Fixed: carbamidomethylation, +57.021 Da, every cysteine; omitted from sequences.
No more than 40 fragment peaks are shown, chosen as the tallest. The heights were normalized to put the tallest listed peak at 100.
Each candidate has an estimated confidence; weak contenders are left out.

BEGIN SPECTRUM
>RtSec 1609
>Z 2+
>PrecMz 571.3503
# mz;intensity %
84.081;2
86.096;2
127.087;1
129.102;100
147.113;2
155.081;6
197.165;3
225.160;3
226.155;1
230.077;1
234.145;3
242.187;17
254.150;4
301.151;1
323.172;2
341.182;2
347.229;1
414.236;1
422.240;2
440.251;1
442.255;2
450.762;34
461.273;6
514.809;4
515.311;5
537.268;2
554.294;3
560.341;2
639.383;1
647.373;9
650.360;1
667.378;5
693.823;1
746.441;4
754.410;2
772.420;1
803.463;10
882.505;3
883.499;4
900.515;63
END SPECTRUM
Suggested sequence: LKPGVSVNLSK
Chance of being right: 0.99
Next best: none found
Molecular formula: C51H92N14O15
Mass error: -0.5 ppm
Matched intensity: 91%
Neutral mass: 1140.686 Da
Order not shown by the fragments: none
What each peak is:
84.081: imm. K-NH3
86.096: imm. L/I
127.087: int(PG-CO)
129.102: y(1)-H2O
147.113: y(1)
155.081: int(PG)
225.160: b(2)-NH3
226.155: int(KP)
234.145: y(2)
242.187: b(2)
254.150: int(PGV)
301.151: int(SVN)
341.182: int(PGVS)
347.229: y(3)
414.236: int(SVNL)
440.251: int(PGVSV)
450.762: y(9)++
461.273: y(4)
514.809: y(10)++
515.311: y(10)++ isotope
554.294: int(PGVSVN)
560.341: y(5)
647.373: y(6)
746.441: y(7)
803.463: y(8)
882.505: y(9)-H2O
900.515: y(9)

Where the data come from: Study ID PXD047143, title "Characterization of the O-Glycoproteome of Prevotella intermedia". The sample was sourced from Prevotella intermedia ATCC 25611 = DSM 20706. Conditions of this sample: strain: ATCC 25611. The digestion used trypsin. Which instrument? Orbitrap Fusion Lumos.